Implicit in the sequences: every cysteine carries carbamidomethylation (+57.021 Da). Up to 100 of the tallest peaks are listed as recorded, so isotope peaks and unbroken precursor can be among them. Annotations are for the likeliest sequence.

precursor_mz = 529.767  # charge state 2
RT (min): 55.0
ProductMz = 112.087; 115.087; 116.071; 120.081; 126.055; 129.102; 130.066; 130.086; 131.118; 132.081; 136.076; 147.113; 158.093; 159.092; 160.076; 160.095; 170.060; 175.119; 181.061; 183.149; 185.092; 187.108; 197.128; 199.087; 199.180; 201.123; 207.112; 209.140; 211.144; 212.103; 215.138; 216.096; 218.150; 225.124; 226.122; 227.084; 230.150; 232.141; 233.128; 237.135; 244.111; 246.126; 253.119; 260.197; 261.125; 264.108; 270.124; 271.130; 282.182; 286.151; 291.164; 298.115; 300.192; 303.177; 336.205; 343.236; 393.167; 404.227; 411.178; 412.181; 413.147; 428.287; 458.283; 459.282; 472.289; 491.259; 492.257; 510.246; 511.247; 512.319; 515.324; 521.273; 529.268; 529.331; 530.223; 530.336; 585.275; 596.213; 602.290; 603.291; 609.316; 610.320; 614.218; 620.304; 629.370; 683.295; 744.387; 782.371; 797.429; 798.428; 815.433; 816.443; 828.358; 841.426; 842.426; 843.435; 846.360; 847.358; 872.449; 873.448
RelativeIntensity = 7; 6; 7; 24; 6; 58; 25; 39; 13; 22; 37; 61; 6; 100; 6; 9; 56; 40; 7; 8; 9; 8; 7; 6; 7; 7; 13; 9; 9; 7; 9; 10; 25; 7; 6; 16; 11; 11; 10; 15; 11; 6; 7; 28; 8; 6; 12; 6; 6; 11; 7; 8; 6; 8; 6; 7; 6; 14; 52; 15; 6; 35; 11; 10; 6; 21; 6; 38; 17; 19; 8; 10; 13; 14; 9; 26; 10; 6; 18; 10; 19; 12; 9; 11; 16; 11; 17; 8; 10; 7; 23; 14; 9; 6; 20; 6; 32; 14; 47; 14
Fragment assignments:
* 147.113 = y1 +K
* 218.150 = y2 +A
* 428.287 = y4 +PL
* 515.324 = y5 +S
* 629.370 = y6 +N
* 744.387 = y7 +D
* 815.433 = y8 +A
* 872.449 = y9 +G
* 244.111 = b2 +WG
* 129.102 = y1-18
* 130.086 = y1-17
* 201.123 = y2-17
* 797.429 = y8-18
* 614.218 = b6-17
* 282.182 = int(PLA)
* 159.092 = Imm-W
* 160.095 = Imm-W M+1
* 798.428 = y8-18 M+1
* 816.443 = y8 M+1
* 873.448 = y9 M+1
Best candidate: WGADNSPLAK - confident
Elemental formula: C47H71N13O15 | Calculated mass: 1057.5193 Da | Share of listed intensity explained: 33% | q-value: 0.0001 | Protein: Ubiquinol-cytochrome c reductase core protein II (100127121, Q2F640) | Position in protein: 292-301 | Precursor neutral mass: 1057.519 Da

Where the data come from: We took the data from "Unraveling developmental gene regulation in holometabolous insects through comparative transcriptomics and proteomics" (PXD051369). The sample originates from Bombyx mori. Sample conditions: material: whole animal; time: egg, freshly laid (white); stage: egg. Protein cleavage by trypsin. The measurements used Orbitrap Exploris 480 as the mass spectrometer and HCD for fragmentation.